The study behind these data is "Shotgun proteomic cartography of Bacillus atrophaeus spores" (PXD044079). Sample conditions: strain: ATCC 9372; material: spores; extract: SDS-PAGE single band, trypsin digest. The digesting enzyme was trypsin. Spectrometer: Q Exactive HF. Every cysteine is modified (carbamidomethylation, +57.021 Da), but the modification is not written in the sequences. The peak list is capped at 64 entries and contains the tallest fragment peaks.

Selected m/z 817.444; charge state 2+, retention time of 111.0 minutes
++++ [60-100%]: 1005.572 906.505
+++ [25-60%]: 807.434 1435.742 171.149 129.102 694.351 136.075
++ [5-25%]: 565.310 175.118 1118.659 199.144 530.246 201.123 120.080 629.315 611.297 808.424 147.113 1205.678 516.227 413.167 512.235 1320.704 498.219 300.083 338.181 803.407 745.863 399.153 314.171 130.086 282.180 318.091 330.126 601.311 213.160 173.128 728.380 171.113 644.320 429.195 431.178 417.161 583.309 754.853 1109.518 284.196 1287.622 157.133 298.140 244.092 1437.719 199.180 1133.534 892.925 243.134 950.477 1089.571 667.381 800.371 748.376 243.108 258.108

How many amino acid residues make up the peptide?
It contains 14 residues.

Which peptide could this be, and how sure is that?
VVDDSIVVIENIYR
How sure: secure, 99%
Other possibilities: none

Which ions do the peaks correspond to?
175.12 is y1 +R, 338.18 is y2 +Y, 565.31 is y4 +NI, 694.35 is y5 +E, 807.43 is y6 +I, 906.51 is y7 +V, 1005.57 is y8 +V, 1118.66 is y9 +I, 1205.68 is y10 +S, 1320.70 is y11 +D, 1435.74 is y12 +D, 199.14 is b2 +VV, 314.17 is b3 +D, 429.20 is b4 +D, 516.23 is b5 +S, 629.32 is b6 +I, 728.38 is b7 +V, 498.22 is b5-18, 611.30 is b6-18, 171.15 is a2, 808.42 is prec-18^2+, 173.13 is internal SI-28, 201.12 is internal SI, 213.16 is internal IV, 243.13 is internal IE, 244.09 is internal EN, 300.08 is internal DDS-18, 318.09 is internal DDS, 330.13 is internal VDD, 417.16 is internal VDDS, 431.18 is internal DDSI, 136.08 is imm. Y

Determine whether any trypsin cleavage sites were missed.
It has none.

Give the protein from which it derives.
Transporter involved in surfactin self-resistance (BATR1942_00890, A0ABM5LTE9), residues 433 to 446.